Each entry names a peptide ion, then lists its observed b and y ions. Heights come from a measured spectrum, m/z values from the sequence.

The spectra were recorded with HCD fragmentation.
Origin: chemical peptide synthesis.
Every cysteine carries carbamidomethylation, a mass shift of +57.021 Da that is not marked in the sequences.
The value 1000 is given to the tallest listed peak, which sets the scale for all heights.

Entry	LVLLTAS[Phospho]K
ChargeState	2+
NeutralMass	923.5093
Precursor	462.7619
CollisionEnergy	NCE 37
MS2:
{147.11, 250} [y1]
{213.16, 1000} [b2]
{314.11, 80} [y2]
{326.24, 130} [b3]
{385.15, 20} [y3]
{486.20, 90} [y4]
{599.28, 80} [y5]
{712.36, 120} [y6]
{811.43, 40} [y7]

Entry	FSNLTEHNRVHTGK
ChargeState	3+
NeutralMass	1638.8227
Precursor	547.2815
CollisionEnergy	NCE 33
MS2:
{147.11, 40} [y1]
{204.13, 70} [y2]
{235.11, 200} [b2]
{305.18, 210} [y3]
{349.15, 80} [b3]
{406.23, 30} [y7++]
{442.24, 80} [y4]
{462.23, 20} [b4]
{474.76, 150} [y8++]
{539.28, 110} [y9++]
{550.27, 20} [b9++]
{563.28, 20} [b5]
{589.80, 570} [y10++]
{646.35, 360} [y11++]
{668.33, 20} [b11++]
{697.41, 30} [y6]
{703.37, 780} [y12++]
{746.88, 1000} [y13++]
{811.45, 80} [y7]
{948.51, 80} [y8]
{1077.55, 40} [y9]
{1178.60, 50} [y10]

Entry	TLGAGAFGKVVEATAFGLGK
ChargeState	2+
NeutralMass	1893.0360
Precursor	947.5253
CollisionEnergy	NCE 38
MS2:
{147.11, 280} [y1]
{204.13, 1000} [y2]
{215.14, 420} [b2]
{272.16, 510} [b3]
{317.22, 300} [y3]
{343.20, 40} [b4]
{374.24, 700} [y4]
{400.22, 100} [b5]
{471.26, 60} [b6]
{521.31, 510} [y5]
{592.35, 270} [y6]
{601.33, 40} [b13++]
{618.32, 50} [b7]
{693.39, 290} [y7]
{764.43, 220} [y8]
{803.44, 140} [b9]
{840.46, 90} [y18++]
{874.47, 50} [b19++]
{893.47, 200} [y9]
{902.51, 230} [b10]
{992.54, 350} [y10]
{1001.58, 150} [b11]
{1091.61, 260} [y11]
{1201.66, 40} [b13]
{1276.73, 120} [y13]
{1423.79, 60} [y14]

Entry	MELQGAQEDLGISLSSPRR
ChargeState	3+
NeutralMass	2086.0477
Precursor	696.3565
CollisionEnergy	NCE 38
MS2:
{175.12, 390} [y1]
{261.09, 1000} [b2]
{374.17, 130} [b3]
{401.73, 50} [y7++]
{428.27, 60} [y3]
{458.27, 30} [y8++]
{486.78, 130} [y9++]
{515.30, 40} [y4]
{543.32, 920} [y10++]
{600.84, 210} [y11++]
{602.34, 90} [y5]
{665.36, 200} [y12++]
{729.39, 210} [y13++]
{764.91, 180} [y14++]
{793.42, 990} [y15++]
{802.45, 110} [y7]
{857.45, 310} [y16++]
{913.99, 290} [y17++]
{915.54, 30} [y8]
{972.56, 110} [y9]
{978.51, 90} [y18++]
{1085.64, 90} [y10]
{1200.67, 30} [y11]

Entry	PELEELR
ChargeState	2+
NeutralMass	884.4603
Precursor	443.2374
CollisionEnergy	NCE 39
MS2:
{175.12, 590} [y1]
{227.10, 400} [b2]
{288.20, 530} [y2]
{340.19, 40} [b3]
{417.25, 230} [y3]
{546.29, 260} [y4]
{659.37, 1000} [y5]
{788.41, 1000} [y6]

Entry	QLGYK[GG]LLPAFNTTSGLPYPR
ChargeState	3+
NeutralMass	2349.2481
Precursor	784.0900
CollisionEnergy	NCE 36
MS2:
{175.12, 80} [y1]
{242.15, 120} [b2]
{266.65, 50} [y4++]
{272.17, 270} [y2]
{299.17, 50} [b3]
{435.24, 70} [y3]
{462.23, 50} [b4]
{532.29, 1000} [y4]
{645.37, 110} [y5]
{702.39, 500} [y6]
{704.37, 50} [b5]
{710.86, 30} [y13++]
{789.43, 800} [y7]
{817.46, 50} [b6]
{890.47, 670} [y8]
{930.54, 70} [b7]
{991.52, 390} [y9]
{1098.63, 20} [b9]
{1105.56, 350} [y10]
{1245.70, 20} [b10]
{1252.63, 130} [y11]
{1323.67, 80} [y12]
{1420.72, 230} [y13]

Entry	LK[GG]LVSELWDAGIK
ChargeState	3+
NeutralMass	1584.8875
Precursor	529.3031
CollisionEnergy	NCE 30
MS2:
{147.11, 90} [y1]
{260.20, 40} [y2]
{317.22, 70} [y3]
{345.18, 90} [y6++]
{356.23, 70} [b2]
{388.26, 210} [y4]
{401.73, 90} [y7++]
{469.31, 60} [b3]
{503.28, 420} [y5]
{542.31, 30} [b8++]
{568.38, 130} [b4]
{655.41, 80} [b5]
{689.36, 1000} [y6]
{784.46, 490} [b6]
{802.45, 240} [y7]
{897.54, 150} [b7]
{931.49, 40} [y8]
{1018.52, 50} [y9]

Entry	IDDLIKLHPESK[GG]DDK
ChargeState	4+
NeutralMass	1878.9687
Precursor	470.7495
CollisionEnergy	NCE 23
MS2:
{147.11, 10} [y1]
{229.12, 30} [b2]
{262.14, 60} [y2]
{344.15, 20} [b3]
{457.23, 20} [b4]
{466.72, 200} [y7++]
{474.78, 50} [b8++]
{512.95, 30} [y12+++]
{540.29, 30} [b13+++]
{551.29, 100} [y13+++]
{589.64, 1000} [y14+++]
{591.79, 10} [y9++]
{655.84, 30} [y10++]
{706.34, 20} [y5]
{712.38, 30} [y11++]

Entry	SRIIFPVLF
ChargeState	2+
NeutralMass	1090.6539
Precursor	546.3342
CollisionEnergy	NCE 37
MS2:
{166.09, 420} [y1]
{244.14, 40} [b2]
{279.17, 250} [y2]
{309.19, 50} [b5++]
{357.22, 30} [b3]
{357.72, 90} [b6++]
{470.31, 160} [b4]
{617.38, 1000} [b5]
{714.43, 120} [b6]
{813.50, 990} [b7]
{926.58, 150} [b8]

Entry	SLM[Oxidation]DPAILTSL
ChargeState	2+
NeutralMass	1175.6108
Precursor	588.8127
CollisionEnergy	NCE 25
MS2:
{132.10, 340} [y1]
{201.12, 270} [b2]
{219.13, 1000} [y2]
{320.18, 310} [y3]
{433.27, 250} [y4]
{463.19, 100} [b4]
{631.28, 180} [b6]
{744.36, 760} [b7]
{857.44, 460} [b8]
{958.49, 290} [b9]

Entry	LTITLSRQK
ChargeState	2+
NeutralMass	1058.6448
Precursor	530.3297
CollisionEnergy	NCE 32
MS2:
{147.11, 40} [y1]
{215.14, 460} [b2]
{275.17, 10} [y2]
{328.22, 20} [b3]
{366.72, 150} [y6++]
{393.25, 20} [b7++]
{423.26, 430} [y7++]
{429.27, 60} [b4]
{431.27, 50} [y3]
{473.79, 320} [y8++]
{518.30, 330} [y4]
{631.39, 380} [y5]
{732.44, 1000} [y6]
{785.49, 30} [b7]
{845.52, 550} [y7]
{913.55, 20} [b8]
{946.57, 140} [y8]

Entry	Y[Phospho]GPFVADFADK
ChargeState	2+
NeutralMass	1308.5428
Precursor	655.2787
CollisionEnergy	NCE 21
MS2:
{147.11, 40} [y1]
{262.14, 50} [y2]
{301.06, 30} [b2]
{333.18, 60} [y3]
{398.11, 50} [b3]
{480.25, 80} [y4]
{505.25, 810} [y9++]
{533.76, 70} [y10++]
{545.18, 240} [b4]
{595.27, 180} [y5]
{644.25, 590} [b5]
{666.31, 1000} [y6]
{715.29, 120} [b6]
{765.38, 450} [y7]
{830.31, 50} [b7]
{912.45, 80} [y8]
{977.38, 30} [b8]
{1009.50, 60} [y9]
{1048.42, 40} [b9]
{1066.52, 30} [y10]
{1163.44, 30} [b10]

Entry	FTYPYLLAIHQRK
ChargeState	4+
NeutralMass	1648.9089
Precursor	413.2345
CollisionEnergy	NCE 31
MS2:
{147.11, 40} [y1]
{249.12, 50} [b2]
{284.67, 440} [y4++]
{303.21, 40} [y2]
{341.21, 290} [y5++]
{376.73, 580} [y6++]
{412.19, 80} [b3]
{413.58, 50} [y10+++]
{431.27, 270} [y3]
{433.27, 1000} [y7++]
{489.81, 410} [y8++]
{509.24, 190} [b4]
{568.33, 520} [y4]
{571.35, 100} [y9++]
{619.87, 50} [y10++]
{672.30, 50} [b5]
{681.42, 190} [y5]
{752.45, 240} [y6]
{785.39, 10} [b6]
{865.54, 50} [y7]

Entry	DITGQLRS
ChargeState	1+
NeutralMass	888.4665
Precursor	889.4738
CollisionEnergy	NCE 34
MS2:
{229.12, 120} [b2]
{262.15, 70} [y2]
{330.17, 170} [b3]
{375.24, 70} [y3]
{387.19, 60} [b4]
{503.29, 20} [y4]
{515.25, 220} [b5]
{560.32, 80} [y5]
{628.33, 70} [b6]
{661.36, 50} [y6]
{774.45, 1000} [y7]
{784.43, 240} [b7]